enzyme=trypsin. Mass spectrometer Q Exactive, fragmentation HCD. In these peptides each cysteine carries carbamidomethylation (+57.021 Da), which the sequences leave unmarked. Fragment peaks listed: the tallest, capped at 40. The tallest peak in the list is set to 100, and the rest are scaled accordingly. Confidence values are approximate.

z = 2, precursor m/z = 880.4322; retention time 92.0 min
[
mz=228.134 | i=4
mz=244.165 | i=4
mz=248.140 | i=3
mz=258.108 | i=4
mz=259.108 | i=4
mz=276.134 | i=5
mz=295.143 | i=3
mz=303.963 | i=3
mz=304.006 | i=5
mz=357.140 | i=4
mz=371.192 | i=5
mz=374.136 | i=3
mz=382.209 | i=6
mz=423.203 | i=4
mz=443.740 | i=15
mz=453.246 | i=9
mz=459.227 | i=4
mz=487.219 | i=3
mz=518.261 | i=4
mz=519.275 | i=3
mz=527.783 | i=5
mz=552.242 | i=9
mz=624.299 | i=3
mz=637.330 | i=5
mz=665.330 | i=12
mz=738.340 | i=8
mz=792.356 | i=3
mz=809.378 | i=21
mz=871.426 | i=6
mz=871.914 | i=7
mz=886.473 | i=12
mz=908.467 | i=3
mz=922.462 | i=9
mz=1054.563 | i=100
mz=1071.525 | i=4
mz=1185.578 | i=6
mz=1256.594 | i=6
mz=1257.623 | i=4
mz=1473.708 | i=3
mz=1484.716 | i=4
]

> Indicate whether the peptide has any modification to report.
None to report.

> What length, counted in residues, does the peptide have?
The peptide has 15 residues.

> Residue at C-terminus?
Residue: lysine (K).

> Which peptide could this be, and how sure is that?
QFDIANYELFSSTPK
Confidence in the match: confident, 99%
Not ruled out: none in contention

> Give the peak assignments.
244.17 y2, 248.14 a2, 259.11 b2-NH3, 276.13 b2, 374.14 b3-NH3, 487.22 b4-NH3, 519.28 y5, 871.43 precursor-H2O^2, 871.91 precursor-NH3^2, 908.47 y8, 1071.53 y9, 1185.58 y10, 1256.59 y11, 1484.72 y13
Likely also present: FFQELPGSDPGLNAIPAPSAAASAVGR (3+, m/z 880.79): 295.14 b2, 423.20 b3, 552.24 b4, 665.33 b5, 886.47 y10, 1054.56 y12